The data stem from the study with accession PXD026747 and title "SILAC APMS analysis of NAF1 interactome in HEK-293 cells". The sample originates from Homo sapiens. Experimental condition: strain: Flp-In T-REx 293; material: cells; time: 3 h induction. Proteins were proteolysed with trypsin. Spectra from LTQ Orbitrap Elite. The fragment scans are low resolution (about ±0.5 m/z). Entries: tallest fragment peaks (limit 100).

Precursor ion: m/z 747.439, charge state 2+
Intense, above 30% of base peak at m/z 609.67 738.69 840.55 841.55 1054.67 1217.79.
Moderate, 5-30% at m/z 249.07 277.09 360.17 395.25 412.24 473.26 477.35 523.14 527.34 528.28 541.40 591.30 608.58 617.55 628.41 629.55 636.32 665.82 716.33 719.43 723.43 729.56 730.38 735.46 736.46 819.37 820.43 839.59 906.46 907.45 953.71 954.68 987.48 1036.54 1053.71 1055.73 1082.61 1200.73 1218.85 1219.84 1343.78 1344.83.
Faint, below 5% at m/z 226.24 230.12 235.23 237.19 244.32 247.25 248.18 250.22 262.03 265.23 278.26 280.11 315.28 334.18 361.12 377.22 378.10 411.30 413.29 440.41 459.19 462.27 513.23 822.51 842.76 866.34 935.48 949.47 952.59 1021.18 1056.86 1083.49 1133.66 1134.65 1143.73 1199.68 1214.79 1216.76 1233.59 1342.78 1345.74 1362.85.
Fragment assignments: {"y2 +EK[+4.0251]": 280.11, "y4 +DK[+4.0251]": 527.34, "y5 +T": 628.41, "y7 +VI": 840.55, "y8 +L": 953.71, "y8²⁺": 477.35, "y9 +T": 1054.67, "y10 +Y": 1217.79, "y10²⁺": 609.67, "y11²⁺ +L": 665.82, "b2 +YL": 277.09, "b4 +YT": 541.40, "b9": 1082.61, "b10 +K[+4.0251]": 1214.79, "b11 +E": 1343.78, "y3-NH3": 395.25, "y6-H2O": 723.43, "y7-H2O": 822.51, "y10-H2O": 1199.68, "y10-NH3": 1200.73, "b5-H2O": 636.32, "b6-H2O": 735.46, "b8-H2O": 949.47, "a2": 249.07, "a4": 513.23, "a3 or y3": 412.24, "parent-H2O²⁺": 738.69, "y4 isotope": 528.28, "y5 isotope": 629.55, "b6-H2O isotope": 736.46, "y7 isotope": 841.55, "y8 isotope": 954.68, "y9 isotope": 1055.73, "b9 isotope": 1083.49, "y10 isotope": 1218.85, "b11 isotope": 1344.83}
Best match: YLYTLVITDK[+4.0251]EK[+4.0251]
Reliability: 0.99
Also possible: -
Modified residues: a SILAC label on K10 and a SILAC label on K12
Molecular formula: C70H104[2H]8N14O21
Cleavages seen: 10 of 11
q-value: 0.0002
From protein: Large ribosomal subunit protein eL38 (RPL38, P63173)
Species: Homo sapiens
Observed mass: 1492.863 Da
Residues the ladder does not order: V6-I7